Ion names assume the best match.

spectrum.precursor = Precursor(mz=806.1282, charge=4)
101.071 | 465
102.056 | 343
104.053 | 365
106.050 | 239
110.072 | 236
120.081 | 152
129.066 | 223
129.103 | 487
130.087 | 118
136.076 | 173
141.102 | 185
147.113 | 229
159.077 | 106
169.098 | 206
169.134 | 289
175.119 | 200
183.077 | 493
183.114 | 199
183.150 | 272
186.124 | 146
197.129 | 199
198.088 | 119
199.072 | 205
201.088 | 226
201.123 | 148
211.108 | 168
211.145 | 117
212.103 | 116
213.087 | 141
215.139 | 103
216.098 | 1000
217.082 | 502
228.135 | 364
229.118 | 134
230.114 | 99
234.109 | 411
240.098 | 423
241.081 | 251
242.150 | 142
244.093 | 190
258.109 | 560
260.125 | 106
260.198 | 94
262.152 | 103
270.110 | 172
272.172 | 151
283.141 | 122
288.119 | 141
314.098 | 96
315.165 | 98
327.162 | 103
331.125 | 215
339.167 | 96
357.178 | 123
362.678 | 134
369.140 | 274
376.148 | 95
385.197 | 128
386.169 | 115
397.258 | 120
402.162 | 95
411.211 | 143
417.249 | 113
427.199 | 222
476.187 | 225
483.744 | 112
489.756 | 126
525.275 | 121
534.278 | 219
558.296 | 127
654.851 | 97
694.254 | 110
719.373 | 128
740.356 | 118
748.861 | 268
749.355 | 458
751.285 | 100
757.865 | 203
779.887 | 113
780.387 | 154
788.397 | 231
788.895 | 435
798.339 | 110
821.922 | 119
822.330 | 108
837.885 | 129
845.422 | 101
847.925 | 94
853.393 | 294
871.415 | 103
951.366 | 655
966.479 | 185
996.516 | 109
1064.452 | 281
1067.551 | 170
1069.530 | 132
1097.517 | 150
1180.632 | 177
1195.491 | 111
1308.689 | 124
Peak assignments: 216.098 -> y2-H2O | 951.366 -> b9 | 258.109 -> internal GAE | 217.082 -> y2-NH3 | 101.071 -> imm. Q | 240.098 -> internal GAE-H2O | 234.109 -> y2 | 104.053 -> imm. M | 102.056 -> imm. E | 853.393 -> b9-H3PO4 | 1064.452 -> b10 | 106.050 -> y1 | 476.187 -> b9(2+) | 427.199 -> b9-H3PO4(2+) | 966.479 -> b10-H3PO4 | 1097.517 -> b11-H3PO4 | 411.211 -> b4-H3PO4 | 362.678 -> b8-H3PO4(2+) | 357.178 -> internal QEV | 740.356 -> b15-H3PO4(2+) | 386.169 -> internal QEQ | 483.744 -> b10-H3PO4(2+) | 1195.491 -> b11 | 822.330 -> b8 | 260.125 -> internal STA | 327.162 -> b7-H3PO4(2+) | 871.415 -> y16-H2O(2+) | 751.285 -> b7 | 315.165 -> y3-H2O | 339.167 -> internal QEV-H2O | 376.148 -> b7(2+)
Call: RGQS[Phospho]GQGAELMPVADRPSTATALQEQEVQS (prob. 0.90)
Mods: phosphorylation on S4 | Calculated monoisotopic mass: 3220.4820 Da | Mass error: +0.5 ppm | Bonds covered: 7 of 29 | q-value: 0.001 | Taxon: Neurospora crassa | Precursor neutral mass: 3220.484 Da

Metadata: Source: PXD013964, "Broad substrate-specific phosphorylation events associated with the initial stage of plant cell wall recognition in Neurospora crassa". The sample is from Neurospora crassa. Sample conditions: strain: FGSC 2489; genotype: wild type; medium: Vogel's salts, pre-grown on 2% sucrose; treatment: cellobiose; dose: 0.5%; time: 2 minute; extract: IMAC phosphopeptide enrichment. Digestion protease: trypsin. Instrument: Q Exactive.